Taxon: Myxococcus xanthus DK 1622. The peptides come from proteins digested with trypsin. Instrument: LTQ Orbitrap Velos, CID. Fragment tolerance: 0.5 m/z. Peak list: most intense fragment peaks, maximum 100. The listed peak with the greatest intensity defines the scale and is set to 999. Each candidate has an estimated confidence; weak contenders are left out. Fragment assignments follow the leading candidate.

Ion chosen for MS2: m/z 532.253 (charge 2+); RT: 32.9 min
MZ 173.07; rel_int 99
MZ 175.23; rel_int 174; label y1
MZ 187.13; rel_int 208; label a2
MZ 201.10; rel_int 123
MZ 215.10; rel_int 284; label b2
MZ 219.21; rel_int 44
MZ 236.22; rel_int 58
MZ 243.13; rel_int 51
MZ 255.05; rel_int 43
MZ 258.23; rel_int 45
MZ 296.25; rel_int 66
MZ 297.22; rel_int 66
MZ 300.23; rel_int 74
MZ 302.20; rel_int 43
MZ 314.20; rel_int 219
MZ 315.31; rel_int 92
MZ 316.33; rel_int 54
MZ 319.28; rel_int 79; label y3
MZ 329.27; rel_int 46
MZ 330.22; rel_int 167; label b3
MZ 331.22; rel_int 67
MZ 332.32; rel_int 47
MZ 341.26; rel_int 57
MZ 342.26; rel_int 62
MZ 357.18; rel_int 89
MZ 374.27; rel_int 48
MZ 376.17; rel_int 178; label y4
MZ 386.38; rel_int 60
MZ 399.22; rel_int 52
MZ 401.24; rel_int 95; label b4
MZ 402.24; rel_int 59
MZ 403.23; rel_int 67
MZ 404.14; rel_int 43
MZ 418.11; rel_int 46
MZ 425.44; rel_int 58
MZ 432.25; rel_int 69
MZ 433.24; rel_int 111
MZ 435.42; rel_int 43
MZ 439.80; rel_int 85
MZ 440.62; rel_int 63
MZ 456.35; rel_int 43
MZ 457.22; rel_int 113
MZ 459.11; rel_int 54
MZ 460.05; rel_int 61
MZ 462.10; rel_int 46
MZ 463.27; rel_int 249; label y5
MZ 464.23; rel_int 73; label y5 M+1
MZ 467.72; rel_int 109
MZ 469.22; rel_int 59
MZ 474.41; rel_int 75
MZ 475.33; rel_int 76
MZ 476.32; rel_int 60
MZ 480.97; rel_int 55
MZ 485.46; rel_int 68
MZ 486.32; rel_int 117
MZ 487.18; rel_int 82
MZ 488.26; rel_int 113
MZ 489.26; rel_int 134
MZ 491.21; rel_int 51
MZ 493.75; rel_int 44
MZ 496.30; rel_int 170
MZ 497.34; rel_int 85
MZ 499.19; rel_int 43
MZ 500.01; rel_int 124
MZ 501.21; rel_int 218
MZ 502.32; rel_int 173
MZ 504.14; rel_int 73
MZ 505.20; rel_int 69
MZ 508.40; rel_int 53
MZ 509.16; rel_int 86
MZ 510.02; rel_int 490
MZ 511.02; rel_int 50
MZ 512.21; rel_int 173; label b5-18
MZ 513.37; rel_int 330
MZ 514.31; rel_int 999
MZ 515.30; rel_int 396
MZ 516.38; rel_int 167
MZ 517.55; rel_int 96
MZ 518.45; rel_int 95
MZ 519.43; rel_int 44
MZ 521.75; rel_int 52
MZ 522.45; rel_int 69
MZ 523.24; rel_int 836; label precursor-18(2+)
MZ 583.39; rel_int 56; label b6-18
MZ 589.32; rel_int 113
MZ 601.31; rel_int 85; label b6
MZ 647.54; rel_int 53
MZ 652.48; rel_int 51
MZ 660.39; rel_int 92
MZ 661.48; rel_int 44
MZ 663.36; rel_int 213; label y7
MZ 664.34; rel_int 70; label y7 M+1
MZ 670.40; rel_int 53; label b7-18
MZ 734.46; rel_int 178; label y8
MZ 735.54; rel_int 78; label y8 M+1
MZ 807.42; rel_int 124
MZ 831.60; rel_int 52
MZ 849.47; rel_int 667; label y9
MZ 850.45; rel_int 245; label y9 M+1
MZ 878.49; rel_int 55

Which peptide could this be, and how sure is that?
  TLDAEASGGSR | near certain

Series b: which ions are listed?
b2, b3, b4 and b6.

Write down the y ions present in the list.
y1, y3, y4, y5, y7, y8 and y9.

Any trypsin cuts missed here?
Zero missed sites.